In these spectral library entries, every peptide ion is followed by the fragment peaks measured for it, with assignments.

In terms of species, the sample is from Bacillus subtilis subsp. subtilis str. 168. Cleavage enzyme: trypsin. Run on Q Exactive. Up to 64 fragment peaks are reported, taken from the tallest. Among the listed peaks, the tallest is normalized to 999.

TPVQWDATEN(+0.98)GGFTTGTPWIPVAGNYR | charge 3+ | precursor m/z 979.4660
120.081 213 imm F
125.071 36
130.065 18
130.087 15
159.077 41 internal-TG
159.092 40 imm W
169.097 39
169.134 54 internal-PV-CO
171.113 26 a2
175.121 27 y1
185.092 44 internal-TT-H2O
185.165 15
197.129 30 internal-PV
199.108 28 b2
203.103 19 internal-TT
210.188 25
230.078 15 internal-N(+0.98)GG
238.117 24
242.114 24 internal-TTG-H2O
252.110 19
256.145 155 internal-PW-CO
260.124 32 internal-TTG
268.166 65 internal-PVA
280.166 17 b3-H2O
284.140 392 internal-PW
298.176 34 b3
325.188 47 internal-PVQ
338.183 14 y2
369.229 23
397.224 98 internal-PWI
426.236 66 b4
509.246 44 y4
580.286 92 y5
612.316 38 b5
626.294 26 internal-PVQWD
650.299 39
679.351 27 y6
727.342 49 b6
753.340 14
759.377 31 y7-NH3
776.406 999 y7
780.371 15 b7-H2O
798.376 49 b7
834.421 23
864.386 16
882.404 47 b8-NH3
889.491 112 y8
899.425 30 b8
905.456 34
940.560 16
995.480 89
1010.456 30 b9-H2O
1028.468 45 b9
1075.567 39 y9
1143.507 15 b10
1172.622 603 y10
1239.532 30 b12-H2O
1257.542 60 b12
1273.670 20 y11
1330.691 66 y12
1386.595 19 b13-H2O
1404.601 23 b13
1570.676 17
1588.694 22 b15-H2O
Estimated probability: 0.98

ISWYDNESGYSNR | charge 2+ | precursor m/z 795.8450
129.102 35
130.065 38
132.082 40
136.076 99 imm Y
147.113 59
159.092 999 imm W
170.061 57
173.129 98 a2
175.119 83 y1
175.922 33
178.720 31
187.088 42
201.123 145 b2
209.280 32
246.124 59 internal-SW-CO
256.109 33 internal-SW-H2O
274.119 117 internal-SW
304.829 36
305.128 99
315.165 34
322.156 140
369.191 116 b3-H2O
376.193 47 y3
683.312 303 y6
783.485 32
812.351 101 y7
926.394 124 y8
1041.427 401 y9
1204.486 426 y10
1477.590 68 y12
Estimated probability: 0.99